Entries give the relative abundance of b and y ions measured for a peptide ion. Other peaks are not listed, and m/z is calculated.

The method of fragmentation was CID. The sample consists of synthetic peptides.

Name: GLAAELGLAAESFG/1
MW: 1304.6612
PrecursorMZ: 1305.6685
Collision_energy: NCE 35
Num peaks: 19
439.182 2 y4
442.230 3 b5
510.219 7 y5
555.314 9 b6
581.257 4 y6
612.335 5 b7
694.341 6 y7
725.419 22 b8
751.362 15 y8
796.456 43 b9
864.446 10 y9
867.493 47 b10
993.489 3 y10
996.536 94 b11
1064.526 3 y11
1083.568 100 b12
1135.563 3 y12
1230.636 87 b13
1248.647 1 y13

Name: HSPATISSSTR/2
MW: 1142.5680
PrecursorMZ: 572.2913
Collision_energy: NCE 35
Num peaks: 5
225.098 28 b2
503.762 9 y10++
537.263 3 y5
919.484 100 y9
1006.516 12 y10

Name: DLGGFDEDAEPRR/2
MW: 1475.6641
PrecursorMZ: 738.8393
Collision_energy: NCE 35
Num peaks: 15
372.193 1 y6++
428.273 20 y3
436.715 15 y7++
490.230 4 b5
557.315 2 y4
596.273 3 y10++
605.257 4 b6
624.784 5 y11++
628.353 24 y5
681.326 100 y12++
849.326 7 b8
872.422 9 y7
920.363 1 b9
1049.406 5 b10
1302.560 3 b12

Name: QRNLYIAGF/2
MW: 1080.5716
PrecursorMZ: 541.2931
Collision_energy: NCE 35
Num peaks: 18
166.086 33 y1
223.108 53 y2
285.167 3 b2
294.145 44 y3
338.182 1 b5++
394.724 13 b6++
399.210 2 b3
407.229 32 y4
430.243 33 b7++
458.754 62 b8++
512.294 15 b4
570.292 12 y5
675.357 38 b5
683.376 2 y6
788.441 100 b6
797.419 2 y7
859.478 81 b7
916.500 35 b8

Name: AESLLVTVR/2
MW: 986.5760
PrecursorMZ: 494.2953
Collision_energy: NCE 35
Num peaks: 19
175.119 29 y1
201.087 35 b2
237.655 3 y4++
274.187 20 y2
288.119 17 b3
294.197 2 y5++
350.739 3 y6++
375.235 64 y3
394.255 9 y7++
401.203 17 b4
458.777 22 y8++
474.303 100 y4
514.287 43 b5
587.388 60 y5
613.356 33 b6
700.472 18 y6
714.403 11 b7
787.504 80 y7
813.472 5 b8